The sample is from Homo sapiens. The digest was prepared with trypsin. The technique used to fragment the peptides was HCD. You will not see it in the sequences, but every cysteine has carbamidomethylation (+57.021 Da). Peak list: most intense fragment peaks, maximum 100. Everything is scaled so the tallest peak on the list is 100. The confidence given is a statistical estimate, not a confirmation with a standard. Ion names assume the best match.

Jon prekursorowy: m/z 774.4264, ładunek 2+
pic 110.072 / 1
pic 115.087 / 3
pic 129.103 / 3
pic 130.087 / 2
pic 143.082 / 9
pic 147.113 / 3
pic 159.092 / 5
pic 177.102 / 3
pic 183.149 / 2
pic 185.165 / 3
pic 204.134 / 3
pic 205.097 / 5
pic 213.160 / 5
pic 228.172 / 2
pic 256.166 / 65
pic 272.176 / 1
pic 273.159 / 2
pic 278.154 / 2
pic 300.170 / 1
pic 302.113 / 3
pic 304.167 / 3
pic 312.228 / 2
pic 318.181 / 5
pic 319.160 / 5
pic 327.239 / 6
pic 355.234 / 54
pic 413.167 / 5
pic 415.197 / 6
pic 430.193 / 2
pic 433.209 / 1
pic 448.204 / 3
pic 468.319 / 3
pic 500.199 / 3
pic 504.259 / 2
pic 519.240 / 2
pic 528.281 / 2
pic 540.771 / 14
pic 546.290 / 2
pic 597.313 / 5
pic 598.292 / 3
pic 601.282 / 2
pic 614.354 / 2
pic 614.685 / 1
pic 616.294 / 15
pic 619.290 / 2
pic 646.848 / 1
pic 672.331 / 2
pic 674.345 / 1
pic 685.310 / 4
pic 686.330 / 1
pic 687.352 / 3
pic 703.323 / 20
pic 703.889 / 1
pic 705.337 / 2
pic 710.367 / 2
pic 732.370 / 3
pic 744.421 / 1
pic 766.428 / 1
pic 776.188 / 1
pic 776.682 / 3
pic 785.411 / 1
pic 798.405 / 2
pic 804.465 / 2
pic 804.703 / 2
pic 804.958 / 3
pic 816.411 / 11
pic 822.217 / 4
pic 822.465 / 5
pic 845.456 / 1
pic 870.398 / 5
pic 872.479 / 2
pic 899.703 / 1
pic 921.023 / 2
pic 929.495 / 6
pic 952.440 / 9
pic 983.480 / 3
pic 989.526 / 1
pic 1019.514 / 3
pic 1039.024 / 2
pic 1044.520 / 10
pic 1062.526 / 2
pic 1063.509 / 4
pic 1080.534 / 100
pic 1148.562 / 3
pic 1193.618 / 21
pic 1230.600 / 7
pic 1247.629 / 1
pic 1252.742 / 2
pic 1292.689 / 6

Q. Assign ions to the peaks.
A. y1 +K = 147.113, y2 +M = 278.154, y5 +FRE = 710.367, y6 +C = 870.398, y7 +I = 983.480, y8 +P = 1080.534, y8++ = 540.771, y9 +I = 1193.618, y9++ = 597.313, y10 +V = 1292.689, y10++ = 646.848, b1 +(carb)-V = 143.082, b2 +L = 256.166, b3 +V = 355.234, b4 +I = 468.319, y1-H2O = 129.103, y1-NH3 = 130.087, y8-H2O = 1062.526, y8-NH3 = 1063.509, a1 = 115.087, a2 = 228.172, a3 = 327.239, internal-LV-CO = 185.165, internal-LV = 213.160, internal-PICFR = 674.345

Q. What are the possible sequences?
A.
#1 (carb)-VLVIPICFREMK - 0.99

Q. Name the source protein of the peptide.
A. Leucine-rich repeat and calponin homology domain-containing protein 1 (LRCH1, Q9Y2L9), residues 245 to 256.

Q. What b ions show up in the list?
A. b1, b2, b3 and b4.

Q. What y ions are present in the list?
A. y1, y2, y5, y6, y7, y8, y9 and y10.

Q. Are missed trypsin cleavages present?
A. n = 1; after R9.